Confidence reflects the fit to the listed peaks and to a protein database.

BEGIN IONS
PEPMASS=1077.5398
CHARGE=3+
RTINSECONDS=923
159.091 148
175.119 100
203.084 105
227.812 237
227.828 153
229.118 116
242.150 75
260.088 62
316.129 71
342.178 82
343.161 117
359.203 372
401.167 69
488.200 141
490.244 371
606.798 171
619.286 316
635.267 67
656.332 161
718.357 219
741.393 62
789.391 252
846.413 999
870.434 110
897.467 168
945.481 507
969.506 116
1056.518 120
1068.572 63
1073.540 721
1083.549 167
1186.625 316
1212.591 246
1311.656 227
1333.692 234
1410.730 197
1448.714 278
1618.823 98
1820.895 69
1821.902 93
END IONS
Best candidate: GGIDPEKSLWEVVSDGLDFIQVGAVEMPSR, leaning, 80%; GGIDPDKTLWEVVSDGLDFIQVGAVEMPSR, doubtful, 10%
Different peptides fit this precursor.
Marked peaks, assuming the first:
159.091 → immonium W
175.119 → y1
229.118 → int ID
242.150 → int IQ
260.088 → int SDG
316.129 → int WE
342.178 → y3-NH3
343.161 → b4
359.203 → y3
401.167 → int DGLD
490.244 → y4
606.798 → b11 2+
619.286 → y5
656.332 → b12 2+
718.357 → y6
741.393 → int PEKSLW
789.391 → y7
846.413 → y8
897.467 → b9
945.481 → y9
1056.518 → y10-NH3
1073.540 → y10
1083.549 → b10
1186.625 → y11
1212.591 → b11
1311.656 → b12
1333.692 → y12
1410.730 → b13
1448.714 → y13
1618.823 → y15
1820.895 → y17
1821.902 → y17 isotope

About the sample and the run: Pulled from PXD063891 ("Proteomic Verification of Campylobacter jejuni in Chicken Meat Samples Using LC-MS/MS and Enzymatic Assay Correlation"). Bacterial colonies isolated from retail chicken meat, screened with a chromogenic hippuricase assay for Campylobacter jejuni, were analysed by shotgun proteomics to verify species identity. Isolates with both positive and negative enzymatic results were included. Sample conditions: material: bacterial colonies isolated from retail chicken meat; medium: selective agar, microaerobic, 37 °C; extract: whole-cell lysate, in-gel trypsin digest. Protease used: trypsin. Recorded on Orbitrap Exploris 240.